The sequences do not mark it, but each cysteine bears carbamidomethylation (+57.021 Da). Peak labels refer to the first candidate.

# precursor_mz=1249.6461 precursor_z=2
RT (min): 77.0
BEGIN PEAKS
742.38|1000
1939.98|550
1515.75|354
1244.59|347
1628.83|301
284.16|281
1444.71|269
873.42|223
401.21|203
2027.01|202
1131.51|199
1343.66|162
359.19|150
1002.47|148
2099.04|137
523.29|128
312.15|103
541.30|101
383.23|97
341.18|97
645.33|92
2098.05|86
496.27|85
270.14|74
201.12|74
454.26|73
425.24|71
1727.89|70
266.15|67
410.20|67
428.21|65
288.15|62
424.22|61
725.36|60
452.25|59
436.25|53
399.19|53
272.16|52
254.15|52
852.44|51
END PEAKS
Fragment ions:
b2: 201.12
int(TVA-H2O): 254.15
int(STV-H2O): 270.14
int(TVA): 272.16
b3-H2O: 284.16
int(STV): 288.15
int(PDV): 312.15
int(STVA): 359.19
b4-H2O: 383.23
int(SPDV): 399.19
y3: 401.21
int(PDVL): 425.24
b5-H2O: 454.26
int(PDVLA): 496.27
b6-H2O: 541.30
y5: 645.33
y6-NH3: 725.36
y6: 742.38
b9-H2O: 852.44
y7: 873.42
y8: 1002.47
y9: 1131.51
y10: 1244.59
y11: 1343.66
y12: 1444.71
y13: 1515.75
y14: 1628.83
y15: 1727.89
y17: 1939.98
y18: 2027.01
Top hit: LSTVASPDVLATVLEEMPPFPER
Conf.: confident, 99%
PTMs: none | Molecular formula: C112H180N26O36S | Calculated mass: 2497.2774 Da | Error: +0.1 ppm | Source protein: AP-2 complex subunit alpha (LOC116302853, A0A6P8IMR0)

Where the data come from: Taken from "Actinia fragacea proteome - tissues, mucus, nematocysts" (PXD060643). Sample origin: Actinia fragacea. Conditions of this sample: material: nematocysts; extract: SDT buffer protein extract, trypsin digest. Proteolysis: trypsin. The instrument was Q Exactive HF.